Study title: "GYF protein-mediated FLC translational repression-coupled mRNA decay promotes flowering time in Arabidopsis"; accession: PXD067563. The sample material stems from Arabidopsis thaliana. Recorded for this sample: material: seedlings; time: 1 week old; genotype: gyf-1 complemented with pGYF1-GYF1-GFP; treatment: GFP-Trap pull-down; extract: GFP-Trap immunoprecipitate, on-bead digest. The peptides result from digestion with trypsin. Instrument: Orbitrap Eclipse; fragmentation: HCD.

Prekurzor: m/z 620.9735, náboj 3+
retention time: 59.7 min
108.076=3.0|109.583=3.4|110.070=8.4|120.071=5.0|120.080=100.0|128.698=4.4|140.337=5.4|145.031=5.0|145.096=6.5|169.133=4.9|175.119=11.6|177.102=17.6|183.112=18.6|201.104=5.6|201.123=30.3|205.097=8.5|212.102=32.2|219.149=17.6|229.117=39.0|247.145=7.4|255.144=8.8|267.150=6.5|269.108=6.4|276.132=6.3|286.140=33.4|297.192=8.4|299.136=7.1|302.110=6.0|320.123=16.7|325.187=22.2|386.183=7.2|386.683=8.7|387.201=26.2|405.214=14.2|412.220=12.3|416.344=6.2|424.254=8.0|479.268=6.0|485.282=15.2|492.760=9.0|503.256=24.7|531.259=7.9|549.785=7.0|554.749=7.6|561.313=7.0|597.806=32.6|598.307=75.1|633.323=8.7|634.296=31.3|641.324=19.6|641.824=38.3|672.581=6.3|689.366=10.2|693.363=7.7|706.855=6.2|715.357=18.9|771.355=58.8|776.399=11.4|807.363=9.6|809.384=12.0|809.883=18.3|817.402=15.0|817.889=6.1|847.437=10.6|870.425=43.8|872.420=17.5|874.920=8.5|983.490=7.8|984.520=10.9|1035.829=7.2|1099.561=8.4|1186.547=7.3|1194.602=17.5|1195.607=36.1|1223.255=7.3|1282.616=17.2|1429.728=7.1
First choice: LDGFFSPNIVHMGSSPR [secure]
Modifications: none
Monoisotopic mass: 1859.8989 Da
Precursor mass error: -0.1 ppm
Backbone bonds with an ion: 9 of 16
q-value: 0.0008
Precursor neutral mass: 1859.899 Da
Annotation: 175.12 -> y1 | 503.26 -> y5 | 634.30 -> y6 | 771.36 -> y7 | 386.18 -> y7++ | 870.43 -> y8 | 1194.60 -> y11 | 597.81 -> y11++ | 641.32 -> y12++ | 229.12 -> b2 | 286.14 -> b3 | 255.14 -> y2-NH3 | 201.12 -> a2 | 299.14 -> int(SPN) | 320.12 -> int(DGF) | 325.19 -> int(PNI) | 412.22 -> int(SPNI) | 424.25 -> int(PNIV) | 561.31 -> int(PNIVH) | 110.07 -> imm H | 120.08 -> imm F